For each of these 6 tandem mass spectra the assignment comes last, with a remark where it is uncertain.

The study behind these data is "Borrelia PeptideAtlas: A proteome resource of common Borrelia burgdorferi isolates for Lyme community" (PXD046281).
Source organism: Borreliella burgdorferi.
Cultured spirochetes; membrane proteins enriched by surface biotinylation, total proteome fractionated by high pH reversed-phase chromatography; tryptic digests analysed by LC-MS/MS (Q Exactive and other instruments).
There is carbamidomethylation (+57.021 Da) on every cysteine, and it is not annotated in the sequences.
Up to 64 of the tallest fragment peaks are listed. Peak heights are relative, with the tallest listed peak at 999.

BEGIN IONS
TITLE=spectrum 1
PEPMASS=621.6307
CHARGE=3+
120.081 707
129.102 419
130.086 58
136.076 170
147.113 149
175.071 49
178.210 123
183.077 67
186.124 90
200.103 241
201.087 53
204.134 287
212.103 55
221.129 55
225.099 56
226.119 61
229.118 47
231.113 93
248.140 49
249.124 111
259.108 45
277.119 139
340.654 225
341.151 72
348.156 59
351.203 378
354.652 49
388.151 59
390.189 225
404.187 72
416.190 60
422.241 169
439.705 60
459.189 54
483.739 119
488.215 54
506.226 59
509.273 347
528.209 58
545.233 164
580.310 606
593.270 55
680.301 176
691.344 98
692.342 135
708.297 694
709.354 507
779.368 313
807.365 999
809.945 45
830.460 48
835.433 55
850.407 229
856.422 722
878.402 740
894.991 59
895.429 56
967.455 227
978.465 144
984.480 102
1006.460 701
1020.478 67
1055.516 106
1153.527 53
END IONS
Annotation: no ion series assigned
Sequence: unassigned

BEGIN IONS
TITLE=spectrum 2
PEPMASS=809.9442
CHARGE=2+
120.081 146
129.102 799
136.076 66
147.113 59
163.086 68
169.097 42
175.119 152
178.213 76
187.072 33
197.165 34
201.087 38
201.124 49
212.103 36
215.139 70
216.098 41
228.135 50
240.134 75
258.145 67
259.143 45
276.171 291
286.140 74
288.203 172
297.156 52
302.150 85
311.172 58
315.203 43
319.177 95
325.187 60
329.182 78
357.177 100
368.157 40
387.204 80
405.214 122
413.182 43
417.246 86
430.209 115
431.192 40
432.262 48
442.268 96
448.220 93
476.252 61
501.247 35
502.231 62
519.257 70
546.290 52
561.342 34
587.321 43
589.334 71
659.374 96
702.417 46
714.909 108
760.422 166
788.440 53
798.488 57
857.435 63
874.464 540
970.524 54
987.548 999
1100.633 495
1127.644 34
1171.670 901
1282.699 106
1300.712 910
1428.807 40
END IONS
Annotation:
| m/z | ion |
|---|---|
| 175.119 | y1 |
| 288.203 | y2 |
| 417.246 | y3 |
| 546.290 | y4 |
| 659.374 | y5 |
| 760.422 | y6 |
| 874.464 | y7 |
| 987.548 | y8 |
| 1100.633 | y9 |
| 1171.670 | y10 |
| 1300.712 | y11 |
| 1428.807 | y12 |
| 714.909 | y12^2+ |
| 857.435 | y7-NH3 |
| 970.524 | y8-NH3 |
| 1282.699 | y11-H2O |
| 201.087 | internal-EA |
| 215.139 | internal-TL |
| 216.098 | internal-NT |
| 228.135 | internal-LN |
| 240.134 | internal-KE-H2O |
| 258.145 | internal-KE |
| 311.172 | internal-KEA-H2O |
| 329.182 | internal-KEA |
| 442.268 | internal-KEAI |
| 120.081 | immonium F |
Sequence: (ac)-FKEAILNTLEEIR via the M+1 peak [secure, 99%]
Chemical formula: C73H120N18O23

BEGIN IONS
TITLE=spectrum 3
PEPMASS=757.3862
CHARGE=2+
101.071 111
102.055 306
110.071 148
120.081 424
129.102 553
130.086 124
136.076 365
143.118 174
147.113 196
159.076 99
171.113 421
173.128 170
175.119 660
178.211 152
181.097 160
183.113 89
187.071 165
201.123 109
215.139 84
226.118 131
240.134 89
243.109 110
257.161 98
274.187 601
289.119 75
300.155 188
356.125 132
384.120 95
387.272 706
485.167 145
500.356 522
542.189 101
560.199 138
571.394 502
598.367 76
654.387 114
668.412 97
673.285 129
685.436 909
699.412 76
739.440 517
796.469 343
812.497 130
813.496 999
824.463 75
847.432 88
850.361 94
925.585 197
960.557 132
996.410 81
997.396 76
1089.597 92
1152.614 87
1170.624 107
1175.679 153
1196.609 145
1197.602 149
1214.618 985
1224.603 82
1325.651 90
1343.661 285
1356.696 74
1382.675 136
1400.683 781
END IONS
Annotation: no ion series assigned
Sequence: no confident match

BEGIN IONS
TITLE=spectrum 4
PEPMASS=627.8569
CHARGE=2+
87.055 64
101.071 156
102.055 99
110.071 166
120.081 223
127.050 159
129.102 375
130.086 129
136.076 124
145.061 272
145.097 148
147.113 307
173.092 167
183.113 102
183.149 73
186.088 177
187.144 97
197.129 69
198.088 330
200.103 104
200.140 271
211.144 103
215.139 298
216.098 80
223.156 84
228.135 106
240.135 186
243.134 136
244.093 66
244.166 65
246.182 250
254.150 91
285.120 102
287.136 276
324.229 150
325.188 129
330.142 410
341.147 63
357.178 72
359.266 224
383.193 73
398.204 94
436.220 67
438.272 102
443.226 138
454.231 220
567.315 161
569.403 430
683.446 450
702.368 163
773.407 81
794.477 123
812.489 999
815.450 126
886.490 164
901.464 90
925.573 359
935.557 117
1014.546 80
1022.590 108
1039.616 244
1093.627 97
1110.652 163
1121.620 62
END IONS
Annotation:
| m/z | ion |
|---|---|
| 147.113 | y1 |
| 246.182 | y2 |
| 359.266 | y3 |
| 569.403 | y5 |
| 683.446 | y6 |
| 812.489 | y7 |
| 925.573 | y8 |
| 1039.616 | y9 |
| 1110.652 | y10 |
| 129.102 | y1-H2O |
| 130.086 | y1-NH3 |
| 794.477 | y7-H2O |
| 1022.590 | y9-NH3 |
| 1093.627 | y10-NH3 |
| 324.229 | internal-PII |
| 325.188 | internal-NPI |
| 341.147 | internal-ENP |
| 357.178 | internal-NIE |
| 438.272 | internal-NPII |
| 454.231 | internal-IENP |
| 87.055 | immonium N |
| 102.055 | immonium E |
Sequence: (ac)-TANIENPIIVK via the M+1 peak [favoured, 65%]; else (ac)-TAN(deam)IENPIIVK [outside chance, 35%]
Deamidation and a 13C precursor both add about 1 Da.

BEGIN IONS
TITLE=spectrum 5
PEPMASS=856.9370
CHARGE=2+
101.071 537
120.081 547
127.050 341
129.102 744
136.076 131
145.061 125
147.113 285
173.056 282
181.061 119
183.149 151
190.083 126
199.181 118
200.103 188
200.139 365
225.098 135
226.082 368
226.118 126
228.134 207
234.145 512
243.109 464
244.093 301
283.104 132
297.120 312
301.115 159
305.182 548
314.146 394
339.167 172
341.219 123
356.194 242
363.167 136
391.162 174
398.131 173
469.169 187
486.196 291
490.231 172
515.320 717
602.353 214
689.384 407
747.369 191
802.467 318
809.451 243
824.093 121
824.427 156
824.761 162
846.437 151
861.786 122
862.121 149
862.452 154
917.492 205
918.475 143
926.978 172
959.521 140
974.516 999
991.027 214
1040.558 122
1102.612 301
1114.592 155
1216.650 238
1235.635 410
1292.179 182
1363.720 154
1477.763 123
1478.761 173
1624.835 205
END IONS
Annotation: no ion series assigned
Sequence: no confident match

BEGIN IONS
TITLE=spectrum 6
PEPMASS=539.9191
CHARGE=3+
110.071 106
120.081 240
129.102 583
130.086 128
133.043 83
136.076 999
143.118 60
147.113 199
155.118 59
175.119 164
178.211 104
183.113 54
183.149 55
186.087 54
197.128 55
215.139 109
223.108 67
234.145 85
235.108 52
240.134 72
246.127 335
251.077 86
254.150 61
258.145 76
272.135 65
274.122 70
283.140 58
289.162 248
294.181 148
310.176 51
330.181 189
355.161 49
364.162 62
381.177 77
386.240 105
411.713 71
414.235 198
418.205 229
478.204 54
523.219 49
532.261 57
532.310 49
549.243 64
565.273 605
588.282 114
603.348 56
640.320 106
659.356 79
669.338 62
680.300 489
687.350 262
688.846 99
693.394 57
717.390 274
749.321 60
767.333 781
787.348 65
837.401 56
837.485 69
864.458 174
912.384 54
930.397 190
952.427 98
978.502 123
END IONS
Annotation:
| m/z | ion |
|---|---|
| 175.119 | y1 |
| 289.162 | y2 |
| 418.205 | y3 |
| 565.273 | y4 |
| 283.140 | y4^2+ |
| 680.300 | y5 |
| 767.333 | y6 |
| 930.397 | y7 |
| 274.122 | b2 |
| 588.282 | b5 |
| 687.350 | b6 |
| 272.135 | y2-NH3 |
| 749.321 | y6-H2O |
| 912.384 | y7-H2O |
| 669.338 | b6-H2O |
| 133.043 | a1 |
| 246.127 | a2 |
| 659.356 | a6 |
| 240.134 | internal-KE-H2O |
| 258.145 | internal-KE |
| 414.235 | internal-KEGV |
| 120.081 | immonium F |
| 136.076 | immonium Y |
Sequence: CIKEGVYSDFENR via the M+1 peak [secure, 99%]
Chemical formula: C69H105N19O24S